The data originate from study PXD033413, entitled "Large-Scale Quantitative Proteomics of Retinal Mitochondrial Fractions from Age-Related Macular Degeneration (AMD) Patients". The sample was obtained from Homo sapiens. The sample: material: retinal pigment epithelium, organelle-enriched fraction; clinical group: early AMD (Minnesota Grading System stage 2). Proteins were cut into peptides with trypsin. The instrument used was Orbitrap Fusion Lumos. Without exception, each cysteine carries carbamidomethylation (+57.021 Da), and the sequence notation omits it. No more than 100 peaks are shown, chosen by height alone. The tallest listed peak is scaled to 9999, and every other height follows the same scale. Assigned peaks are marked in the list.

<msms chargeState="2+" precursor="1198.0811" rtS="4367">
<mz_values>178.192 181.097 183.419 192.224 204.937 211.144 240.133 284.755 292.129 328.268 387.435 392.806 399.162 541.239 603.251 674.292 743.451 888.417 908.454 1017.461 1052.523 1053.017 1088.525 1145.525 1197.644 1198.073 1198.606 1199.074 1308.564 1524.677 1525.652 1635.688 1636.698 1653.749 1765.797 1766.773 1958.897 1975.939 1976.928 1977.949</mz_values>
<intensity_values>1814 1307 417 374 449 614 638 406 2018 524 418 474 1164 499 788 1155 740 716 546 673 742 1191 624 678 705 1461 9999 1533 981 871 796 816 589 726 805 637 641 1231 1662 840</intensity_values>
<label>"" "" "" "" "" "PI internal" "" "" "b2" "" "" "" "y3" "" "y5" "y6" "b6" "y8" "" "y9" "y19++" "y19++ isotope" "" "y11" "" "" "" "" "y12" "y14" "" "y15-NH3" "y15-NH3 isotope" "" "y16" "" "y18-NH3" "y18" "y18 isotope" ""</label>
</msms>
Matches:
  YQKPIIQSEYGAETIAGFHQD, probability 0.99
Modified residues: none; Molecular formula: C108H159N27O35; Intensity explained: 42%; Bonds covered: 12 of 20; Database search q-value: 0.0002; Neutral mass: 2394.148 Da; Termini: one end was not made by the enzyme; Residues the ladder does not order: Y1-Q2, P4-I5, S8-E9, G11-A12, T14-I15, G17-F18, H19-D21